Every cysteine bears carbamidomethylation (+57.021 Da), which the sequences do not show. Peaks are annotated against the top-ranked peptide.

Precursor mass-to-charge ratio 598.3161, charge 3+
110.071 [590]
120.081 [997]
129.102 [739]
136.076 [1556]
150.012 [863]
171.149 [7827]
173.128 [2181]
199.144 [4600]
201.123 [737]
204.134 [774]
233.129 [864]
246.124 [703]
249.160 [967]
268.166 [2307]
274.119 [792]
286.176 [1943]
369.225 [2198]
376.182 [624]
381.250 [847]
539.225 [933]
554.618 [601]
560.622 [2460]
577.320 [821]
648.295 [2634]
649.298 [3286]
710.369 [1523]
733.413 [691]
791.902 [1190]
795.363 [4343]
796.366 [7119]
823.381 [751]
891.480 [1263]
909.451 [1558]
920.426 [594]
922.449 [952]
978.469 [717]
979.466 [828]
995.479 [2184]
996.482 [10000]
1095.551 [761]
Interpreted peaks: 560.622 y16(3+), 369.225 y3, 136.076 Imm-Y, 710.369 y14(2+), 891.480 y9, 791.902 y15(2+), 577.320 y5, 733.413 y7, 110.071 Imm-H
Possible identities:
#1 IPYSDVNIGTGVAHPPR	high
Chemical formula: C80H125N23O24 | Precursor mass error: -0.2 ppm | Explained intensity: 16% | Bonds covered: 7 of 16 | Species: Homo sapiens | Neutral mass: 1791.926 Da

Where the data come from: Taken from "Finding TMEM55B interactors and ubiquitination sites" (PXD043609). The sample analysed here came from Homo sapiens. Experimental condition: strain: U2OS; material: cells; genotype: overexpression of TMEM55B-GFP; extract: GFP immunoprecipitation, gel bands. Proteins were digested with trypsin. Spectra were recorded on Orbitrap Fusion Lumos using HCD fragmentation.